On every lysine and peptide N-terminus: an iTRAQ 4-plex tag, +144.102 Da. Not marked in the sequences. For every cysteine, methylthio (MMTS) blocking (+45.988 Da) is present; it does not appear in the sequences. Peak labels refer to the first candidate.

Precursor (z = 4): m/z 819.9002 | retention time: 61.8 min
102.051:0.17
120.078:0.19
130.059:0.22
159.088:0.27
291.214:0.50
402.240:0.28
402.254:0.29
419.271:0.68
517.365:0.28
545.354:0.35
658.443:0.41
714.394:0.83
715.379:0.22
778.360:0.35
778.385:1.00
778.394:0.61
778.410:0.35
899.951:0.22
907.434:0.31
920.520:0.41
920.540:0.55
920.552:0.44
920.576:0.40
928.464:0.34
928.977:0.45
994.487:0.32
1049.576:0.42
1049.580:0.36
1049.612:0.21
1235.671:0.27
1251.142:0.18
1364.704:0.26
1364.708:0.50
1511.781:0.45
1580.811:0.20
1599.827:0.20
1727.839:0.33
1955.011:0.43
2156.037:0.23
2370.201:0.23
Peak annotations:
mz,ion
291.214,y1 +K
419.271,y2 +Q
778.385,y5 +PM(ox)D
907.434,y6 +E
658.443,b4
920.540,b6 +FD
1049.580,b7 +E
1235.671,b8 +W
1364.708,b9 +E
1511.781,b10 +F
1727.839,b12 +SE
899.951,b13^2 +A
928.464,b14^2 +G
1955.011,b15 +V
402.240,y2-NH3
1580.811,b11-H2O
517.365,a3
ID: KGALFDEWEFSEAGVAEQSEPM(ox)DQK
Chance of being right: 0.99
Chemical formula: C136[13C]9H218N33[15N]3O48S
Precursor mass error: +1.8 ppm
Matched intensity: 48%
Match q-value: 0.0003
Residues whose order the peaks leave open: K1-L4, F5-D6, S11-E12, A16-S19, P21-D23

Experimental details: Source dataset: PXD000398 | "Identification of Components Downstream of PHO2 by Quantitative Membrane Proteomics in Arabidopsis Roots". The specimen is from Arabidopsis thaliana. Digestion enzyme: trypsin. Instrument of acquisition: TripleTOF 5600.